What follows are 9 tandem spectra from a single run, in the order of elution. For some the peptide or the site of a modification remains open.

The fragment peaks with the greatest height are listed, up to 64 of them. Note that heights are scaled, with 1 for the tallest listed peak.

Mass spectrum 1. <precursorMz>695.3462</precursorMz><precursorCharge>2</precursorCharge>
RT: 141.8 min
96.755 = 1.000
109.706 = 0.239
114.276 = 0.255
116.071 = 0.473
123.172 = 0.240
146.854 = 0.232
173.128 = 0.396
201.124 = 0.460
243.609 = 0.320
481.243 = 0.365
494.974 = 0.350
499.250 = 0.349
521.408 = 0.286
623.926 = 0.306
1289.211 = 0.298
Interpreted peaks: 116.071 (y1+); 499.250 (y5+); 201.124 (b2+); 481.243 (y5-H2O+); 173.128 (a2+)
Proposed peptides: {"TVTTSSTNVPANTP": "60%"}

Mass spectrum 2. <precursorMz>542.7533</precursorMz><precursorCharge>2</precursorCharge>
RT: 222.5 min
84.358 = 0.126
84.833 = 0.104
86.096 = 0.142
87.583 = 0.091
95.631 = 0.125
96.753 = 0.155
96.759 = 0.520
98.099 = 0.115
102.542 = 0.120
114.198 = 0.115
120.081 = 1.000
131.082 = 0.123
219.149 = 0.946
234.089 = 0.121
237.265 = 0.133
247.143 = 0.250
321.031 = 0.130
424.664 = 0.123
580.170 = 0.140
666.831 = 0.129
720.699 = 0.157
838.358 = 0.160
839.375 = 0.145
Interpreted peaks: 838.358 (y7+); 247.143 (b2+); 219.149 (a2+); 120.081 (imm. F)
Proposed peptides: {"FVESSEC[Carbamidomethyl]VK": "60%"}

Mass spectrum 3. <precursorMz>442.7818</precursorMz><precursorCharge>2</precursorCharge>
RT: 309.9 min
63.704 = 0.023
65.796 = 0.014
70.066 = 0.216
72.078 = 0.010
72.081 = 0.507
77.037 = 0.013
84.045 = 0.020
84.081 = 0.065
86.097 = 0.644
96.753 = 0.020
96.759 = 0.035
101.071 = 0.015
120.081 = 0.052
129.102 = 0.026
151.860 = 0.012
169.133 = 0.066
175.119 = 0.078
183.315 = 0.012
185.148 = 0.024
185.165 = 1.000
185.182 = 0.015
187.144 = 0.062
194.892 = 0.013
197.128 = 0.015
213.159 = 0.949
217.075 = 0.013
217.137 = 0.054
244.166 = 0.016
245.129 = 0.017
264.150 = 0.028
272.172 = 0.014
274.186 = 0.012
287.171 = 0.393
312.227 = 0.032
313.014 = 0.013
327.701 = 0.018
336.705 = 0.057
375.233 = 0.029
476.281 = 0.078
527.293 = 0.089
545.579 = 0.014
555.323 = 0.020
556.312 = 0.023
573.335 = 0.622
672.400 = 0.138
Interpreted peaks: 175.119 (y1+); 375.233 (y3+); 476.281 (y4+); 573.335 (y5+); 287.171 (y5++); 672.400 (y6+); 336.705 (y6++); 213.159 (b2+); 312.227 (b3+); 555.323 (y5-H2O+); 556.312 (y5-NH3+); 327.701 (y6-H2O++); 185.165 (a2+); 169.133 (internal VP-CO); 197.128 (internal VP); 70.066 (imm. P); 72.081 (imm. V); 86.097 (imm. L/I)
Proposed peptides: {"VIVPTISR": "99%"}
Monoisotopic mass: 883.5491 Da; Matched intensity: 87%; Bonds covered: 5 of 7; Protein match: CUB domain-containing protein (TRIADDRAFT_55983, B3RTN0); Residues the ladder does not order: V1-I2, I6-S7

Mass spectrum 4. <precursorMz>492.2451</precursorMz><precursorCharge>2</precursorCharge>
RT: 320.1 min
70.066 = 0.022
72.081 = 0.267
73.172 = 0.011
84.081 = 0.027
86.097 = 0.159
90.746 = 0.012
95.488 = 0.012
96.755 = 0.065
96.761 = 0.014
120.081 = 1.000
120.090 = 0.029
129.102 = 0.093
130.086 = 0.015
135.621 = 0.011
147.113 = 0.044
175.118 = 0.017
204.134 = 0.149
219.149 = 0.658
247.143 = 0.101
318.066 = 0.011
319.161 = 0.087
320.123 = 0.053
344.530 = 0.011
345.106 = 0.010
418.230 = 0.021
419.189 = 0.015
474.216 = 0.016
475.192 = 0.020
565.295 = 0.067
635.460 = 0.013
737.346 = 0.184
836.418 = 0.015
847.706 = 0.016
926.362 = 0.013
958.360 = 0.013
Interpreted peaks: 147.113 (y1+); 204.134 (y2+); 319.161 (y3+); 418.230 (y4+); 565.295 (y5+); 737.346 (y7+); 836.418 (y8+); 247.143 (b2+); 419.189 (b4+); 129.102 (y1-H2O+); 130.086 (y1-NH3+); 219.149 (a2+); 320.123 (internal GDF); 72.081 (imm. V); 84.081 (imm. K-NH3); 120.081 (imm. F)
Proposed peptides: {"FVGDFVDGK": "99%"}
Monoisotopic mass: 982.4760 Da; Matched intensity: 85%; Bonds covered: 7 of 8; Protein match: Protein disulfide-isomerase (TRIADDRAFT_52862, B3RMN2); Residues the ladder does not order: G3-D4

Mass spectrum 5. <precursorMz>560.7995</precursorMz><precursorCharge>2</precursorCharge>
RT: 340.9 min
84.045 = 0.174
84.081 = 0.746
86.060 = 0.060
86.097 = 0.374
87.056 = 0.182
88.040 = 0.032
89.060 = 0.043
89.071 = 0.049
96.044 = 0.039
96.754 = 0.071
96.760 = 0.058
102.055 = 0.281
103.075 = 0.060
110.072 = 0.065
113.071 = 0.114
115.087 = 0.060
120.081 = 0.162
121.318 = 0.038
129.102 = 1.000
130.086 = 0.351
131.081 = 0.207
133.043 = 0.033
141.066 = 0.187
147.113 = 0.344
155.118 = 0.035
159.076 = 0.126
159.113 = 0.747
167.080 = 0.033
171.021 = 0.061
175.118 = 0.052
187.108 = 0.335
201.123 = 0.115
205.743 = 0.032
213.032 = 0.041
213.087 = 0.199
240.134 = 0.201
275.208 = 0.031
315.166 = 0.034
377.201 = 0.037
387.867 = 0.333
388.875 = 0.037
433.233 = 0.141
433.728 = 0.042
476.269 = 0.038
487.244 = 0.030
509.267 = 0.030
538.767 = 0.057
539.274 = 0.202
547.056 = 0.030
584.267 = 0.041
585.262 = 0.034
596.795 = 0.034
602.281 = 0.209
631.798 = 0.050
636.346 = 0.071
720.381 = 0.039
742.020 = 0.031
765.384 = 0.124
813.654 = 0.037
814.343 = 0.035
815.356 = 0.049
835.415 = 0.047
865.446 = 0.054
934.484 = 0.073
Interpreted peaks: 147.113 (y1+); 377.201 (y3+); 476.269 (y4+); 720.381 (y6+); 835.415 (y7+); 934.484 (y8+); 187.108 (b2+); 129.102 (y1-H2O+); 130.086 (y1-NH3+); 159.113 (a2+); 84.045 (imm. E-H2O); 84.081 (imm. K-NH3); 86.097 (imm. L/I); 88.040 (imm. D); 102.055 (imm. E)
Proposed peptides: {"SVVDMIVTEK": "99%"}
Monoisotopic mass: 1119.5846 Da; Matched intensity: 53%; Bonds covered: 6 of 9; Protein match: Succinyl-CoA:3-ketoacid-coenzyme A transferase (TRIADDRAFT_64132, B3S3N3); Residues the ladder does not order: S1-V2, M5-I6, T8-E9

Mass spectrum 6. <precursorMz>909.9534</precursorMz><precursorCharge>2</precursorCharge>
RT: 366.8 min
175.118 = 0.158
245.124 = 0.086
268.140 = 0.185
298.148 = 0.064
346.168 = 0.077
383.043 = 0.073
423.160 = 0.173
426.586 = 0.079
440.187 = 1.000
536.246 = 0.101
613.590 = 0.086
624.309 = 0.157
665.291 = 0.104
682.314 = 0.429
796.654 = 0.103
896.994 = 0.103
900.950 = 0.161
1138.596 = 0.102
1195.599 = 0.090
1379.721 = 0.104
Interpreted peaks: 175.118 (y1+); 624.309 (y5+); 1379.721 (y12+); 268.140 (b2+); 440.187 (b4+); 682.314 (b6+); 1195.599 (b11+); 245.124 (y2-NH3+); 346.168 (y3-NH3+); 423.160 (b4-NH3+); 536.246 (b5-NH3+); 665.291 (b6-NH3+); 900.950 (precursor-H2O++)
Proposed peptides: {"[Gln->pyro-Glu]-QRGDLELIASENFTSR": "90%"}
Monoisotopic mass: 1817.8908 Da; Matched intensity: 82%; Bonds covered: 5 of 15; Protein match: glycine hydroxymethyltransferase (TRIADDRAFT_53932, B3RMF1); Residues the ladder does not order: Q1-R2, G3-D4, L5-E6, L7-E11, N12-S15

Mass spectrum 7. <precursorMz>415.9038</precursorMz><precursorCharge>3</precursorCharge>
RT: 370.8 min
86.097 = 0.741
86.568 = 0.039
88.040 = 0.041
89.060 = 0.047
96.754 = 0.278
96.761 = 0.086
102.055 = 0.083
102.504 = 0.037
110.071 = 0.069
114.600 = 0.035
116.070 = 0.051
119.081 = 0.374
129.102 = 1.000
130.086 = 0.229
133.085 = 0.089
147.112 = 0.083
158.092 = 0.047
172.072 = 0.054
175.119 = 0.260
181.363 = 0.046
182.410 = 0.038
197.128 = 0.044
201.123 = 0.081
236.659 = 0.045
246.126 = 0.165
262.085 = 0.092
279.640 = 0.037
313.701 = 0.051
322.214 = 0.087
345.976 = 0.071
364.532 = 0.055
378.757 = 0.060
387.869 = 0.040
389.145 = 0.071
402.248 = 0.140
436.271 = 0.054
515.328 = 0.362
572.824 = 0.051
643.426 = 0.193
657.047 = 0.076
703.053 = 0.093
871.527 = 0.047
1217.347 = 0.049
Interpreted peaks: 175.119 (y1+); 402.248 (y3+); 515.328 (y4+); 643.426 (y5+); 322.214 (y5++); 378.757 (y6++); 871.527 (y7+); 436.271 (y7++); 572.824 (y9++); 262.085 (b2+); 158.092 (y1-NH3+); 313.701 (y5-NH3++); 389.145 (internal C[Carbamidomethyl]LD); 86.097 (imm. L/I); 88.040 (imm. D)
Proposed peptides: {"TC[Carbamidomethyl]LDIKLLNR": "99%"}
Monoisotopic mass: 1244.6911 Da; Matched intensity: 40%; Bonds covered: 8 of 9; Protein match: Fibrinogen C-terminal domain-containing protein (TRIADDRAFT_59876, B3S6P2); Residues the ladder does not order: L8-N9

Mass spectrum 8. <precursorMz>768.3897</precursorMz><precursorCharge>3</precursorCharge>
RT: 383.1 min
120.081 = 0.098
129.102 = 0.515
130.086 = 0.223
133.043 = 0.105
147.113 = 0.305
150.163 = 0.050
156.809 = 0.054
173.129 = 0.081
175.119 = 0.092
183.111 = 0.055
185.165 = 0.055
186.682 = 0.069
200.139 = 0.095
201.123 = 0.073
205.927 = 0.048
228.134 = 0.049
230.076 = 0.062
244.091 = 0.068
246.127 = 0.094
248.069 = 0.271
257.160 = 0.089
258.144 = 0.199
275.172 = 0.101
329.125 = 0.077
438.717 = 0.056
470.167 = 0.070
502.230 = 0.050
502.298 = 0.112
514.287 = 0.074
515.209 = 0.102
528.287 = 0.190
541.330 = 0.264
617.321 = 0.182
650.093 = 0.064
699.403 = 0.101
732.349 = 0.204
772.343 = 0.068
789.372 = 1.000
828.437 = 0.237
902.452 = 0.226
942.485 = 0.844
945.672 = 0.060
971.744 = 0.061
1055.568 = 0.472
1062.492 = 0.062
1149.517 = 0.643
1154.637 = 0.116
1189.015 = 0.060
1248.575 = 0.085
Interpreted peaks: 147.113 (y1+); 275.172 (y2+); 502.298 (y4+); 617.321 (y5+); 732.349 (y6+); 789.372 (y7+); 902.452 (y8+); 1062.492 (y9+); 1149.517 (y10+); 1248.575 (y11+); 541.330 (b5+); 699.403 (b7+); 828.437 (b8+); 942.485 (b9+); 1055.568 (b10+); 528.287 (b10++); 1154.637 (b11+); 129.102 (y1-H2O+); 130.086 (y1-NH3+); 257.160 (y2-H2O+); 258.144 (y2-NH3+); 772.343 (y7-NH3+); 173.129 (internal IS-CO); 183.111 (internal IS-H2O); 200.139 (internal NI-CO); 201.123 (internal IS); 228.134 (internal NI); 230.076 (internal DN); 244.091 (internal EN); 248.069 (internal SC[Carbamidomethyl]); 133.043 (imm. C(cam))
Proposed peptides: {"KGELISAENIVSC[Carbamidomethyl]IGDDNLQK": "99%"}
Monoisotopic mass: 2302.1475 Da; Matched intensity: 85%; Bonds covered: 14 of 20; Protein match: Phosphomannomutase (TRIADDRAFT_52968, B3RMY2); Residues the ladder does not order: K1-I5, S6-A7, N18-L19

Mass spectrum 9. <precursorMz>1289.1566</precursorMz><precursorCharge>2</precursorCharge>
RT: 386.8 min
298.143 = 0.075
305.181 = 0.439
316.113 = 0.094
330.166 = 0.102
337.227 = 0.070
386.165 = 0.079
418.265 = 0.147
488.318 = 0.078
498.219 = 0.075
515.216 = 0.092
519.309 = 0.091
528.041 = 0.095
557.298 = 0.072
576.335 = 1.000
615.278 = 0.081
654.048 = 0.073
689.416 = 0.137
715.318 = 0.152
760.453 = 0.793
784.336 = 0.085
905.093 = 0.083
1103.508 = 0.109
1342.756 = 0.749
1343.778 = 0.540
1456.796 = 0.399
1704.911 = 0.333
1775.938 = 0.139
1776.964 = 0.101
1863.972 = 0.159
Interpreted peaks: 305.181 (y3+); 418.265 (y4+); 519.309 (y5+); 576.335 (y6+); 689.416 (y7+); 760.453 (y8+); 1342.756 (y14+); 1456.796 (y15+); 1704.911 (y17+); 1775.938 (y18+); 330.166 (b3+); 715.318 (b7+); 498.219 (b5-H2O+); 784.336 (b8-H2O+); 1103.508 (b11-H2O+); 316.113 (internal EEG); 386.165 (internal EGAQ)
Proposed peptides: {"SIEEGAQSATFNPSGDLIAIGTITGK": "90%"}
Monoisotopic mass: 2576.2970 Da; Matched intensity: 76%; Bonds covered: 12 of 25; Protein match: Uncharacterized protein (TRIADDRAFT_63428, B3SAR2); Residues the ladder does not order: S1-E3, E4-Q7, T10-F11, P13-I18, T24-K26

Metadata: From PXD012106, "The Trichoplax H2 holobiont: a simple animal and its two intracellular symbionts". Taxon: Trichoplax sp. H2. Metaproteomics of whole Trichoplax H2 animals hosting two intracellular bacterial symbionts. Pooled samples of 10 or 30 individuals were analysed to characterise symbiont physiology. No experimental contrast between conditions is designed. Sample conditions: material: whole animals. Digestion enzyme: trypsin. The fragmentation method was HCD, and the measurements were made on Q Exactive.